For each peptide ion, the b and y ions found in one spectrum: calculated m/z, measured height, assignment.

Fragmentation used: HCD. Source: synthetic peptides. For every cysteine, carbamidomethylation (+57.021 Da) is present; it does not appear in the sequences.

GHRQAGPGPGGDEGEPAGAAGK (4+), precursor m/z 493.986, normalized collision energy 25
147.113 <4> (y1);
204.134 <3> (y2);
275.171 <5> (y3);
286.164 <100> (y7 2+);
346.208 <2> (y4);
403.230 <16> (y5);
458.231 <4> (b10 2+);
468.208 <3> (b15 3+);
474.267 <13> (y6);
479.247 <3> (b4);
486.742 <11> (b11 2+);
544.255 <37> (b12 2+);
571.320 <85> (y7);
607.306 <13> (b6);
608.776 <40> (b13 2+);
637.287 <71> (b14 2+);
701.808 <67> (b15 2+);
757.384 <4> (y9);
761.380 <3> (b8)

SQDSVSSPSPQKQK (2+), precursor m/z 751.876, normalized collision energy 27
147.113 <10> (y1);
216.098 <30> (b2);
275.171 <13> (y2);
331.125 <21> (b3);
403.266 <8> (y3);
418.157 <20> (b4);
517.225 <14> (b5);
543.301 <2> (y10 2+);
586.817 <38> (y11 2+);
604.257 <6> (b6);
628.378 <26> (y5);
644.331 <30> (y12 2+);
678.823 <5> (b13 2+);
691.289 <7> (b7);
708.360 <4> (y13 2+);
715.410 <5> (y6);
812.462 <72> (y7);
875.374 <8> (b9);
899.495 <39> (y8);
986.527 <100> (y9);
1085.595 <16> (y10);
1100.485 <4> (b11);
1172.627 <13> (y11);
1228.580 <8> (b12);
1287.654 <28> (y12);
1356.639 <9> (b13)

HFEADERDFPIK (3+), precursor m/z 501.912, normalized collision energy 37
147.113 <38> (y1);
260.197 <4> (y2);
285.135 <51> (b2);
357.250 <7> (y3);
388.227 <1> (y6 2+);
414.177 <7> (b3);
443.196 <3> (b7 2+);
452.748 <11> (y7 2+);
485.214 <5> (b4);
500.710 <100> (b8 2+);
504.318 <5> (y4);
545.780 <1> (y9 2+);
574.244 <55> (b9 2+);
600.241 <20> (b5);
610.301 <1> (y10 2+);
619.345 <1> (y5);
622.770 <7> (b10 2+);
679.312 <1> (b11 2+);
683.836 <2> (y11 2+);
729.284 <1> (b6);
885.385 <1> (b7);
904.489 <2> (y7);
1000.412 <4> (b8);
1019.516 <1> (y8);
1090.553 <3> (y9);
1147.480 <4> (b9);
1219.595 <1> (y10)

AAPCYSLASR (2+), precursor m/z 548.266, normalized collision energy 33
143.081 <6> (b2);
175.119 <4> (y1);
240.134 <1> (b3);
262.151 <3> (y2);
333.188 <5> (y3);
400.165 <1> (b4);
428.703 <4> (y7 2+);
446.272 <5> (y4);
477.229 <100> (y8 2+);
512.748 <1> (y9 2+);
533.304 <18> (y5);
696.367 <42> (y6);
856.398 <30> (y7);
953.451 <16> (y8)

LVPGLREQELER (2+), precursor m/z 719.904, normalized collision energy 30
175.119 <83> (y1);
213.160 <15> (b2);
304.162 <3> (y2);
417.246 <20> (y3);
613.828 <100> (y10 2+);
636.419 <3> (b6);
663.362 <10> (y11 2+);
674.347 <11> (y5);
765.462 <3> (b7);
803.389 <11> (y6);
1022.563 <23> (b9);
1226.649 <8> (y10);
1264.690 <40> (b11)

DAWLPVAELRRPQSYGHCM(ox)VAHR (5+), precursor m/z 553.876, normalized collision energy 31
175.119 <57> (y1);
187.071 <59> (b2);
312.178 <10> (y2);
315.163 <6> (y5 2+);
373.151 <69> (b3);
383.215 <39> (y3);
395.178 <59> (y6 2+);
482.283 <35> (y4);
486.235 <5> (b4);
629.319 <20> (y5);
695.339 <12> (y17 3+);
728.362 <8> (y18 3+);
729.822 <6> (y12 2+);
760.713 <100> (y19 3+);
789.349 <10> (y6)

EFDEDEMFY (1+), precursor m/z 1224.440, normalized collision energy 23
277.118 <3> (b2);
329.150 <4> (y2);
392.145 <6> (b3);
460.190 <4> (y3);
521.188 <9> (b4);
589.233 <3> (y4);
636.215 <22> (b5);
704.260 <3> (y5);
765.257 <63> (b6);
833.302 <2> (y6);
896.298 <100> (b7);
948.329 <3> (y7);
1043.366 <84> (b8)